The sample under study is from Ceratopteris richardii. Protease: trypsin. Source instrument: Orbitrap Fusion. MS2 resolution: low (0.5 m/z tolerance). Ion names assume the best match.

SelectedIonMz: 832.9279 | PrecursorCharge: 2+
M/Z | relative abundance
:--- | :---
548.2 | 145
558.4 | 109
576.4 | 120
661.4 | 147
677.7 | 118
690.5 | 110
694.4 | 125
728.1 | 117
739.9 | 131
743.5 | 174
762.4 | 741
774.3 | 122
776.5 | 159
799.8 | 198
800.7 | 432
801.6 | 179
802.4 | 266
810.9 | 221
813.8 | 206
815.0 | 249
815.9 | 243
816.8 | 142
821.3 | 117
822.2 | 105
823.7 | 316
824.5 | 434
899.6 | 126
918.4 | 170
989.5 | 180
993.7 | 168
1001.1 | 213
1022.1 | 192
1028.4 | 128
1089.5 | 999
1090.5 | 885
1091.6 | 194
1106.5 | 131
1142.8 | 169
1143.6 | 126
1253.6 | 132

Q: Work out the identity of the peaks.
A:
y5: 661.4
y6 +L: 774.3
y9 +PAF: 1089.5
y12^2 +TTY: 728.1
y13^2 +P: 776.5
b5: 576.4
b5-18: 558.4
a5: 548.2
p-18^2: 823.7

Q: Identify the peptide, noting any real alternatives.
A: LPTTYPAFLSDFHR
Certainty: almost certain, 99%
Other candidates: none in contention

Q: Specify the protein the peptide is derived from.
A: Putative gamma-glutamylcyclotransferase (KP509_34G064300, A0A8T2QL43), residues 28 to 41.

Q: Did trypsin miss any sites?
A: Zero.

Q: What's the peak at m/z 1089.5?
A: The signal at m/z 1089.5 is annotated y9: the last 9 residues (PAFLSDFHR), charge 1+.

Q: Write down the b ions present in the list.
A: b5.